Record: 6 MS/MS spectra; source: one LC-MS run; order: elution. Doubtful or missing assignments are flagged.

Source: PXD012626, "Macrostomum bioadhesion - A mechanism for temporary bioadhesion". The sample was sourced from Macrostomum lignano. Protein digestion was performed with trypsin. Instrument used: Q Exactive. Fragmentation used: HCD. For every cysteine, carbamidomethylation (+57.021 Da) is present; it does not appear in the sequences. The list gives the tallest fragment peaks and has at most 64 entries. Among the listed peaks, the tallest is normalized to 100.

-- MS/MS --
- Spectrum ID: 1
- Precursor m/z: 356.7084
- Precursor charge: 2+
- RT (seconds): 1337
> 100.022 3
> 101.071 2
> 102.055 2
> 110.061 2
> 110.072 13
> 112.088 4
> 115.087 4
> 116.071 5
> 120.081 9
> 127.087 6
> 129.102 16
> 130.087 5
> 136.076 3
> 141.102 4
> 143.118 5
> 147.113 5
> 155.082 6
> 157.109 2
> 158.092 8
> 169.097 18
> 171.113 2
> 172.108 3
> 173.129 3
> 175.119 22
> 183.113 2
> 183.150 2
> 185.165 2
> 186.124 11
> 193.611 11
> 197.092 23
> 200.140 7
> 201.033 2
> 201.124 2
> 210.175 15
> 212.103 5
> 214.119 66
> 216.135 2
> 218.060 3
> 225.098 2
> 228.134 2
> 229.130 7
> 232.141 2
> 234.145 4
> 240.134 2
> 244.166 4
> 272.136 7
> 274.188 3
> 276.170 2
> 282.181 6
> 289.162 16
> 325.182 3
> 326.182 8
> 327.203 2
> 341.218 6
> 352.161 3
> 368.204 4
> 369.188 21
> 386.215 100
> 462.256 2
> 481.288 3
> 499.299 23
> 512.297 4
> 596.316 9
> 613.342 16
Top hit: VAGVPGGR
Match probability: 95%
Molecular formula: C30H53N11O9
Explained intensity: 45%
Cleavages seen: 7 of 7
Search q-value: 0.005
Taxon: Macrostomum lignano
Neutral mass: 711.402 Da
Explained peaks: 112.088 -> immonium R-NH3; 127.087 -> PG-CO internal; 143.118 -> a2; 155.082 -> PG internal; 157.109 -> y1-H2O; 158.092 -> y1-NH3; 171.113 -> b2; 175.119 -> y1; 193.611 -> y4(2+); 200.140 -> a3; 212.103 -> PGG internal; 228.134 -> b3; 232.141 -> y2; 272.136 -> y3-NH3; 289.162 -> y3; 327.203 -> b4; 368.204 -> y4-H2O; 369.188 -> y4-NH3; 386.215 -> y4; 596.316 -> y7-NH3; 613.342 -> y7

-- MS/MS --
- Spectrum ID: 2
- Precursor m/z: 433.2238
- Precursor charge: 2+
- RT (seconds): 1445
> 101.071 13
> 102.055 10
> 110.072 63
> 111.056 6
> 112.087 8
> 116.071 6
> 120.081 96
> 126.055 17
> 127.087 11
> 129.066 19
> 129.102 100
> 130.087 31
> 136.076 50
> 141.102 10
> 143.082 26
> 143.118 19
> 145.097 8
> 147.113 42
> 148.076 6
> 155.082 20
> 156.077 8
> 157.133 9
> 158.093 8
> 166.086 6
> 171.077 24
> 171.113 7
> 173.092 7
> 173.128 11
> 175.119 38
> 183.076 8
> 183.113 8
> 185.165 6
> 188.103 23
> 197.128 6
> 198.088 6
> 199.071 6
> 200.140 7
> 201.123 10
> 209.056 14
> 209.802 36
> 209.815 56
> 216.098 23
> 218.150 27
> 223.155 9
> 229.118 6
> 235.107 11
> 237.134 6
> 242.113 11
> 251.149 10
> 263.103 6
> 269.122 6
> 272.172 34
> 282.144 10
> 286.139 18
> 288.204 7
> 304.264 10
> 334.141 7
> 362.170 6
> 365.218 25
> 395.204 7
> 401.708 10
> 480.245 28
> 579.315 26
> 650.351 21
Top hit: NTAVDFAK
Match probability: 99%
Molecular formula: C38H60N10O13
Explained intensity: 43%
Cleavages seen: 6 of 7
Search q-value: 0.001
Neutral mass: 864.433 Da
Explained peaks: 120.081 -> immonium F; 129.102 -> y1-H2O; 130.087 -> y1-NH3; 147.113 -> y1; 188.103 -> a2; 198.088 -> b2-H2O; 199.071 -> b2-NH3; 200.140 -> y2-H2O; 201.123 -> y2-NH3; 216.098 -> b2; 218.150 -> y2; 269.122 -> b3-H2O; 286.139 -> AVD internal; 334.141 -> DFA internal; 362.170 -> VDF internal; 365.218 -> y3; 480.245 -> y4; 579.315 -> y5; 650.351 -> y6

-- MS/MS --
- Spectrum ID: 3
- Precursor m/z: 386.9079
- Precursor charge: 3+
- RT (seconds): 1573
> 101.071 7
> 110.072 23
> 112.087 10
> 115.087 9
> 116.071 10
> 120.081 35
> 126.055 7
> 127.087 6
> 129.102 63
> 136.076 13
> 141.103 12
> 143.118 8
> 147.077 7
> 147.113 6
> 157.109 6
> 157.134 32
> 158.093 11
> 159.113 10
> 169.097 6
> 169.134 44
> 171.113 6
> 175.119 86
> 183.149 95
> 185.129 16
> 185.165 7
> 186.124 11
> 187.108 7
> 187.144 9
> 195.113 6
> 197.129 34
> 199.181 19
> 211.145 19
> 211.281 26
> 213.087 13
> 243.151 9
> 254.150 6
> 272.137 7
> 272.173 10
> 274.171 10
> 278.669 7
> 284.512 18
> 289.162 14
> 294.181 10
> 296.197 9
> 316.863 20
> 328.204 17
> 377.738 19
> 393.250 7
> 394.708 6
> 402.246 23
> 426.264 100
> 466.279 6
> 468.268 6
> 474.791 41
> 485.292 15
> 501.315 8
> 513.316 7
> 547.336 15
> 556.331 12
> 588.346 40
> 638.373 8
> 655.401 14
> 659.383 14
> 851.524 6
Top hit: PLPPVVAPGRR
Match probability: 90%
Molecular formula: C53H91N17O12
Explained intensity: 57%
Cleavages seen: 7 of 10
Neutral mass: 1157.702 Da
Explained peaks: 112.087 -> immonium R-NH3; 141.103 -> AP-CO internal; 143.118 -> VA-CO internal; 157.109 -> y1-H2O; 158.093 -> y1-NH3; 169.097 -> AP internal; 169.134 -> PV-CO internal; 171.113 -> VA internal; 175.119 -> y1; 183.149 -> a2; 195.113 -> PP internal; 197.129 -> PV internal; 211.145 -> b2; 243.151 -> y4(2+); 278.669 -> y5(2+); 284.512 -> y8(3+); 294.181 -> PPV internal; 296.197 -> PVV internal; 316.863 -> y9(3+); 328.204 -> y6(2+); 377.738 -> y7(2+); 393.250 -> PPVV internal; 426.264 -> y8(2+); 466.279 -> y9-NH3(2+); 468.268 -> y4-NH3; 474.791 -> y9(2+); 485.292 -> y4; 556.331 -> y5; 638.373 -> y6-NH3; 655.401 -> y6; 851.524 -> y8

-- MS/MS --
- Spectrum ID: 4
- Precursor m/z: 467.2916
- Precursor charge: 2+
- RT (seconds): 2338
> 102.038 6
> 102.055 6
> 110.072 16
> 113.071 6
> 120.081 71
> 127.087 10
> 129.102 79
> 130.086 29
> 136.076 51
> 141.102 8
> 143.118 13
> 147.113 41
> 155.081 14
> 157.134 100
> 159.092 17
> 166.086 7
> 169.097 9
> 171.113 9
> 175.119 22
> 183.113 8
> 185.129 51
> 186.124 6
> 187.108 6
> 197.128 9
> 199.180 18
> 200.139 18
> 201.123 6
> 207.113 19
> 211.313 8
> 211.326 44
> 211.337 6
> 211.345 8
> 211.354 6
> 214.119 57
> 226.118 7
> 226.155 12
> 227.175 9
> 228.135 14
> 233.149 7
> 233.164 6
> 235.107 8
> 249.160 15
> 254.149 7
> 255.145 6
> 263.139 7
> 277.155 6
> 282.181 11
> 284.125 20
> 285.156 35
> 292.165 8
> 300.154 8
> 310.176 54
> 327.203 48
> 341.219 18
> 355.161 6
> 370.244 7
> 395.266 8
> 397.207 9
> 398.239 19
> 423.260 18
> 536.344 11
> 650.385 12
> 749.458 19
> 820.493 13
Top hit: QVGLLYIK
Match probability: 55%
Not ruled out: QVGLLIYK (confidence 10%)
Neutral mass: 932.569 Da
Explained peaks, taking the likeliest candidate: 129.102 -> y1-H2O; 130.086 -> y1-NH3; 136.076 -> immonium Y; 147.113 -> y1; 200.139 -> a2; 228.135 -> b2; 285.156 -> b3; 370.244 -> a4; 398.239 -> b4; 423.260 -> y3; 536.344 -> y4

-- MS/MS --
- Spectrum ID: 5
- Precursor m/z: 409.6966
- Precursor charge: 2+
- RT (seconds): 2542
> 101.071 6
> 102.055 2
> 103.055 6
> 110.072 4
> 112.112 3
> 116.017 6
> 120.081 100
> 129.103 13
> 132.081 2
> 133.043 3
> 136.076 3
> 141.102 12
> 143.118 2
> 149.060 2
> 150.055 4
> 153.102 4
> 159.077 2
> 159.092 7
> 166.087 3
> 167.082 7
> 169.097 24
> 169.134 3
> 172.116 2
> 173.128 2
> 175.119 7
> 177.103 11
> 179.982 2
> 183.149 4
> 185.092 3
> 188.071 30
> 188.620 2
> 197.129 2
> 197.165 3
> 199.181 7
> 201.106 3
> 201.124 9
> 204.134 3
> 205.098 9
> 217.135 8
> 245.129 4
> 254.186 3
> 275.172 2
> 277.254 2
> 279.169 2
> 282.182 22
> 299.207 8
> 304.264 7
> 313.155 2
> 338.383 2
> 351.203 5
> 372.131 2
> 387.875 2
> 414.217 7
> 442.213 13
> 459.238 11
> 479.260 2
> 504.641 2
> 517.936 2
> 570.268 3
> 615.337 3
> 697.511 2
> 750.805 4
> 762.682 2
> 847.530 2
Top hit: no peptide assigned
Neutral mass: 817.379 Da

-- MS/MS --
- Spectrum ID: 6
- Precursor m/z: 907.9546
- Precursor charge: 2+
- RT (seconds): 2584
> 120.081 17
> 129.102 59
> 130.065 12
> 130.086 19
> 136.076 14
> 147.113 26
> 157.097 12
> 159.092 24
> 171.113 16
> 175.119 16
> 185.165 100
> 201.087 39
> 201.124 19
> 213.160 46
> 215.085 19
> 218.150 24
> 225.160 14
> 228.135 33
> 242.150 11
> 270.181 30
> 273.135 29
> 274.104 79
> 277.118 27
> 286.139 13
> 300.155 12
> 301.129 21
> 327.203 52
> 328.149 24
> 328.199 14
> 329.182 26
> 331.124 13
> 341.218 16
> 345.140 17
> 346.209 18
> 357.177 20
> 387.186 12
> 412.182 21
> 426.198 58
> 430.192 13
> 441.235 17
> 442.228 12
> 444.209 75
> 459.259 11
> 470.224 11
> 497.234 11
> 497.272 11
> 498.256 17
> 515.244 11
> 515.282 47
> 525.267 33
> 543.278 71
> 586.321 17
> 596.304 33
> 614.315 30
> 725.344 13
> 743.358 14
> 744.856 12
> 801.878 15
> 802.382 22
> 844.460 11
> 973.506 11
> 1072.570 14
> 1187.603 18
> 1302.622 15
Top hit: VINWDDVENRLDQAK
Match probability: 99%
Molecular formula: C78H123N23O27
Explained intensity: 40%
Cleavages seen: 10 of 14
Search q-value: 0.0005
Neutral mass: 1813.895 Da
Explained peaks: 129.102 -> y1-H2O; 130.086 -> y1-NH3; 147.113 -> y1; 159.092 -> immonium W; 185.165 -> a2; 201.124 -> y2-NH3; 213.160 -> b2; 218.150 -> y2; 327.203 -> b3; 328.199 -> y3-H2O; 329.182 -> y3-NH3; 346.209 -> y3; 357.177 -> LDQ internal; 444.209 -> y4-NH3; 744.856 -> y12(2+); 801.878 -> y13(2+); 802.382 -> y13(2+) iso1; 844.460 -> y7; 973.506 -> y8; 1072.570 -> y9; 1187.603 -> y10; 1302.622 -> y11